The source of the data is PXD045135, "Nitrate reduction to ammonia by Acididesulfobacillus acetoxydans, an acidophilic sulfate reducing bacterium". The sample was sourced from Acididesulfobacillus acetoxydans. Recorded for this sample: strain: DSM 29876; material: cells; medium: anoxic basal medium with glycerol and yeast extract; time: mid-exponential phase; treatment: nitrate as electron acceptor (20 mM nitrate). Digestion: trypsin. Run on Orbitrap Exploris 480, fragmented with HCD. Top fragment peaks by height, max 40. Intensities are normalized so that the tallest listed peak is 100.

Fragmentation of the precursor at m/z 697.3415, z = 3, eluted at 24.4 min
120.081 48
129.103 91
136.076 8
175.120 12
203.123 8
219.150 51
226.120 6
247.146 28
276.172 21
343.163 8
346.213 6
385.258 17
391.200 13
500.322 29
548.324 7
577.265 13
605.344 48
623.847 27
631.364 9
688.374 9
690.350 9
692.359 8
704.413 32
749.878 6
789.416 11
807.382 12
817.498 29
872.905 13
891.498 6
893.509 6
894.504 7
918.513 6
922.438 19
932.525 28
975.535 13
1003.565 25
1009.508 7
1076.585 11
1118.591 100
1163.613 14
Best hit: FVVMDDGYSTGSSIMPQKK (confidence 0.99)
Monoisotopic mass: 2088.9860 Da
Share of listed intensity explained: 45%
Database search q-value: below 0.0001
Source protein: Argininosuccinate lyase (argH, A0A8S0WM05)
Residues: 265-283
Annotated peaks:
| m/z | ion |
|---|---|
| 120.081 | imm F |
| 129.103 | y1-H2O |
| 136.076 | imm Y |
| 219.150 | a2 |
| 247.146 | b2 |
| 346.213 | b3 |
| 500.322 | y4 |
| 631.364 | y5 |
| 692.359 | y13^2 |
| 807.382 | y15^2 |
| 872.905 | y16^2 |
| 918.513 | y8 |
| 922.438 | y17^2 |
| 975.535 | y9 |
| 1076.585 | y10 |
| 1163.613 | y11 |
Looks chimeric with: FKDADLVGYPLR, charge 2, m/z 697.38; its peaks: y1 175.120, b2 276.172, y3 385.258, b3 391.200, y4 548.324, b5 577.265, y5 605.344, b6 690.350, y6 704.413, b7 789.416, y7 817.498, y8 932.525, y9 1003.565, b9 1009.508, y10 1118.591